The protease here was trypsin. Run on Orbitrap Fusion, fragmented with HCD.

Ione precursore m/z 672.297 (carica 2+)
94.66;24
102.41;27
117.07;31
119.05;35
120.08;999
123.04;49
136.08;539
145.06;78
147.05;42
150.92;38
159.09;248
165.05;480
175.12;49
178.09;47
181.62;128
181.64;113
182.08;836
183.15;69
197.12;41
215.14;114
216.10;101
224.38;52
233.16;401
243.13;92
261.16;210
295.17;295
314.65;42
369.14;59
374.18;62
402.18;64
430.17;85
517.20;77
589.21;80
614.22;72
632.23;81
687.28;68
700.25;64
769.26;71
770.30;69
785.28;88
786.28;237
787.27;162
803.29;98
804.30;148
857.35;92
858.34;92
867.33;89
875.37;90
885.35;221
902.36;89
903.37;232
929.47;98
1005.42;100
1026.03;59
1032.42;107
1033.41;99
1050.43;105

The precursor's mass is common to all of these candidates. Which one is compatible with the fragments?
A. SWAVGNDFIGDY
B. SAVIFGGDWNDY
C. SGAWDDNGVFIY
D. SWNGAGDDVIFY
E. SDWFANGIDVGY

It's C: SGAWDDNGVFIY. Number of matched b and y ions: 1 for A, 1 for B, 9 for C, 3 for D and 1 for E.

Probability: 99%
Peak identities:
182.08	y1
295.17	y2
145.06	b2
216.10	b3
402.18	b4
517.20	b5
632.23	b6
803.29	b8
902.36	b9
614.22	b6-H2O
785.28	b8-H2O
786.28	b8-NH3
885.35	b9-NH3
117.07	a2
374.18	a4
233.16	FI-CO internal
261.16	FI internal
430.17	GAWD internal
120.08	immonium F
136.08	immonium Y
159.09	immonium W